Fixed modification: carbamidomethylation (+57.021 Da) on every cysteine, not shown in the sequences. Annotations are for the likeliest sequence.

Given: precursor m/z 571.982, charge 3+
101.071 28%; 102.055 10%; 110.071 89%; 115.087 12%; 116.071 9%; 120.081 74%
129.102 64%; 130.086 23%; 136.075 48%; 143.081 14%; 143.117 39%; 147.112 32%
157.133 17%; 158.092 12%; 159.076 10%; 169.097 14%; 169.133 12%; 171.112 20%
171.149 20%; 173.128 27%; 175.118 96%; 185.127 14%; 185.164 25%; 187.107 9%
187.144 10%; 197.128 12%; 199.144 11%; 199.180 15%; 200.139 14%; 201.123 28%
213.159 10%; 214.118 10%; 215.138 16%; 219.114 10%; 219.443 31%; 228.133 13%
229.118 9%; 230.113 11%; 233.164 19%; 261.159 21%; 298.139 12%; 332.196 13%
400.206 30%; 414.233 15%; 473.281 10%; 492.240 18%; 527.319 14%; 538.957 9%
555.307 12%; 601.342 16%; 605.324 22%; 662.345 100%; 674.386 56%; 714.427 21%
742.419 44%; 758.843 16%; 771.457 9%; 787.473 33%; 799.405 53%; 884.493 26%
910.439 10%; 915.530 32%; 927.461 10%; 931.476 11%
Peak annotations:
175.118 → y1 +R
492.240 → y4 +TTN(deam)
605.324 → y5 +L
662.345 → y6 +G
799.405 → y7 +H
400.206 → y7²⁺
927.461 → y8 +Q
171.112 → b2 +LG
414.233 → b4 +KD
527.319 → b5 +L
674.386 → b6 +F
787.473 → b7 +I
915.530 → b8 +Q
555.307 → b10²⁺ +HG
158.092 → y1-NH3
910.439 → y8-NH3
143.117 → a2
187.144 → internal LT-CO
197.128 → internal LT-H2O
201.123 → internal DL-CO
215.138 → internal LT
229.118 → internal DL
233.164 → internal LF-CO
261.159 → internal LF
101.071 → Q immonium
110.071 → H immonium
120.081 → F immonium
Best match: LGKDLFIQHGLTTN(deam)R (98%)
Calculated mass: 1712.9210 Da
Bond coverage: 10 of 14
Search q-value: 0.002
Residues the ladder does not order: L1-G2, K3-D4, T12-N14

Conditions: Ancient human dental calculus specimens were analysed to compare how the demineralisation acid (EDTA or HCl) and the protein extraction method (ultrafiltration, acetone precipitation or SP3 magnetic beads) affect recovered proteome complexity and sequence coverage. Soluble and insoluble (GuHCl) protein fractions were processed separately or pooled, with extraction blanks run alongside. Experimental condition: organism: Homo sapiens; material: ancient dental calculus; protein fraction: insoluble (GuHCl). Digestion of the proteins employed trypsin.